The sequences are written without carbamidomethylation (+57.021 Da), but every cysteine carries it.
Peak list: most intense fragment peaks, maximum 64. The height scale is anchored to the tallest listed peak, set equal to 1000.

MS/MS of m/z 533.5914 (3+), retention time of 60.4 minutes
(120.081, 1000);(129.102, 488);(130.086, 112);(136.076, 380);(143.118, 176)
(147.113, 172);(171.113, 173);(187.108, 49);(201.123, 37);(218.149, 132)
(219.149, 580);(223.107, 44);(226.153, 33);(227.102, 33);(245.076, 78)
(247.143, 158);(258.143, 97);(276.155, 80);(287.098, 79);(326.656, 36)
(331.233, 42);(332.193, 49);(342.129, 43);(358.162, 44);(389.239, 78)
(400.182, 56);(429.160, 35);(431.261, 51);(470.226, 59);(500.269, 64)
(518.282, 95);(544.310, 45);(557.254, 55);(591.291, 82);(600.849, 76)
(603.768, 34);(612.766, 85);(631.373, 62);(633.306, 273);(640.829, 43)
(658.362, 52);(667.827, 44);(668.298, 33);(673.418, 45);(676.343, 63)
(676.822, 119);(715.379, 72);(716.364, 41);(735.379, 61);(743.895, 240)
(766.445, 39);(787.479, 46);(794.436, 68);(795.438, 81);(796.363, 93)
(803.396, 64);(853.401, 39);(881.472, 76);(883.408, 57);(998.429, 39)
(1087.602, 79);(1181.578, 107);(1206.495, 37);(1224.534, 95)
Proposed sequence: FVKPEDSYDELEK, probability 99%
Modifications: none; Monoisotopic mass: 1597.7512 Da; Explained intensity: 66%; Measured neutral mass: 1597.752 Da
Ions assigned:
(120.081, 1000) imm. F;(129.102, 488) y1-H2O;(130.086, 112) y1-NH3;(136.076, 380) imm. Y;(143.118, 176) unassigned
(147.113, 172) y1;(171.113, 173) unassigned;(187.108, 49) unassigned;(201.123, 37) unassigned;(218.149, 132) unassigned
(219.149, 580) a2;(223.107, 44) unassigned;(226.153, 33) internal KP;(227.102, 33) internal PE;(245.076, 78) internal ED
(247.143, 158) b2;(258.143, 97) y2-H2O;(276.155, 80) y2;(287.098, 79) unassigned;(326.656, 36) unassigned
(331.233, 42) unassigned;(332.193, 49) unassigned;(342.129, 43) internal PED;(358.162, 44) internal DEL;(389.239, 78) y3
(400.182, 56) unassigned;(429.160, 35) internal PEDS;(431.261, 51) unassigned;(470.226, 59) internal KPED;(500.269, 64) y4-H2O
(518.282, 95) y4;(544.310, 45) unassigned;(557.254, 55) unassigned;(591.291, 82) unassigned;(600.849, 76) unassigned
(603.768, 34) y10-H2O 2+;(612.766, 85) y10 2+;(631.373, 62) unassigned;(633.306, 273) y5;(640.829, 43) unassigned
(658.362, 52) unassigned;(667.827, 44) unassigned;(668.298, 33) y11-NH3 2+;(673.418, 45) unassigned;(676.343, 63) unassigned
(676.822, 119) y11 2+;(715.379, 72) unassigned;(716.364, 41) b6;(735.379, 61) unassigned;(743.895, 240) unassigned
(766.445, 39) unassigned;(787.479, 46) unassigned;(794.436, 68) unassigned;(795.438, 81) unassigned;(796.363, 93) y6
(803.396, 64) b7;(853.401, 39) unassigned;(881.472, 76) unassigned;(883.408, 57) y7;(998.429, 39) y8
(1087.602, 79) unassigned;(1181.578, 107) unassigned;(1206.495, 37) y10-H2O;(1224.534, 95) y10
Another precursor seems to contribute: EGKGSQTLYSIVGQK, 3+, precursor 532.29. Ions: y3 332.193, y4 431.261, y6 631.373, y7 794.436

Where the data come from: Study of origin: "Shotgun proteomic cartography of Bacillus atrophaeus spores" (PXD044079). Organism of origin: Bacillus atrophaeus ATCC 9372. Conditions of this sample: strain: ATCC 9372; material: spores; extract: SDS-PAGE single band, trypsin digest. Protease used: trypsin. Analysis was carried out on Q Exactive HF.